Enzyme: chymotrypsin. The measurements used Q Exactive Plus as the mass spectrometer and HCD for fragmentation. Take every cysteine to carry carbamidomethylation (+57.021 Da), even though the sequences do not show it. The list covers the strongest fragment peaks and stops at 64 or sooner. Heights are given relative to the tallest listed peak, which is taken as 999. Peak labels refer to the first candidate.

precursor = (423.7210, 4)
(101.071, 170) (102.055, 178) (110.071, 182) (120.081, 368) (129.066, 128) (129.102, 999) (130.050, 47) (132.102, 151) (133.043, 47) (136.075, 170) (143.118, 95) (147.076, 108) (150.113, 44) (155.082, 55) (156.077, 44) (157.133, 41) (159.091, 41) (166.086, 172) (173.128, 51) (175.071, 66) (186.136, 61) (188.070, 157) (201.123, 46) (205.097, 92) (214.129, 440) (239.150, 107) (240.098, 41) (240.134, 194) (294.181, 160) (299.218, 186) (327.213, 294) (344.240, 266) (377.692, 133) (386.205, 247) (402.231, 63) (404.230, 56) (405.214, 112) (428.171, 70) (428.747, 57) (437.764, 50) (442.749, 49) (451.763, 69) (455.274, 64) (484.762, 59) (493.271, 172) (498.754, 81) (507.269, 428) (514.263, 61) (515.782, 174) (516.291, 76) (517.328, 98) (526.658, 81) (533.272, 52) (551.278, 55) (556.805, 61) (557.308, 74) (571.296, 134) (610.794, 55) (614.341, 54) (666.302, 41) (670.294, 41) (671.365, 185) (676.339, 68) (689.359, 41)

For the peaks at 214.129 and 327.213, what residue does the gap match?
The spacing comes out at 113.084. That corresponds to leucine or isoleucine (L/I), residue mass 113.084.

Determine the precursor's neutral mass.
That works out to 1690.855 Da: (m/z − 1.00728) × 4.

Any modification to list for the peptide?
No modification to report.

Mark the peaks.
166.086 = y1 +F; 294.181 = y2 +K; 551.278 = y4 +EQ; 214.129 = b2 +RG; 327.213 = b3 +L; 455.274 = b4 +Q; 386.205 = b6^2+ +CR; 442.749 = b7^2+ +I; 507.269 = b8^2+ +E; 571.296 = b9^2+ +Q; 404.230 = y3-18; 405.214 = y3-17; 533.272 = y4-18; 610.794 = y9-17^2+; 377.692 = b6-17^2+; 498.754 = b8-17^2+; 186.136 = a2; 299.218 = a3; 514.263 = internal-QEQK; 101.071 = immonium Q; 102.055 = immonium E; 120.081 = immonium F; 133.043 = immonium C(cam)

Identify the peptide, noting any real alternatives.
RGLQCRIEQEQKF
Match probability: 0.99
Alternative assignments: none found

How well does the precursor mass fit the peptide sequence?
Calculated m/z 423.7216 implies an error of -1.4 ppm.